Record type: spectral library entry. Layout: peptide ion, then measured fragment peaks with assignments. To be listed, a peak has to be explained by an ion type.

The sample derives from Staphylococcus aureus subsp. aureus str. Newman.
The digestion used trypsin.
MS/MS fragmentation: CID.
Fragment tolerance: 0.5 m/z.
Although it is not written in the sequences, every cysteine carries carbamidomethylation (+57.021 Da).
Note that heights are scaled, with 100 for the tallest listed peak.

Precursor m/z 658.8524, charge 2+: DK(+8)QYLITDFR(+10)
- 234.19	8 b2-18
- 252.19	7 b2
- 314.18	5 y2-18
- 331.22	8 y5(2+)
- 332.23	100 y2
- 362.29	6 b3-18
- 380.28	14 b3
- 447.27	7 y3
- 526.33	3 b4-17
- 543.34	16 b4
- 548.37	30 y4
- 601.34	36 y9(2+)
- 638.46	5 b5-18
- 639.46	7 b5-17
- 649.78	35 precursor-18(2+)
- 769.53	22 b6
- 770.50	4 b6 M+1
- 774.57	47 y6
- 775.62	5 y6 M+1
- 870.65	8 b7
- 937.66	82 y7
- 938.70	7 y7 M+1
- 967.62	15 b8-18
- 985.58	98 b8
- 986.48	10 b8 M+1
- 1048.66	10 y8-17
- 1065.70	58 y8
- 1066.69	6 y8 M+1
- 1132.72	5 b9
ID confidence: near certain, 99%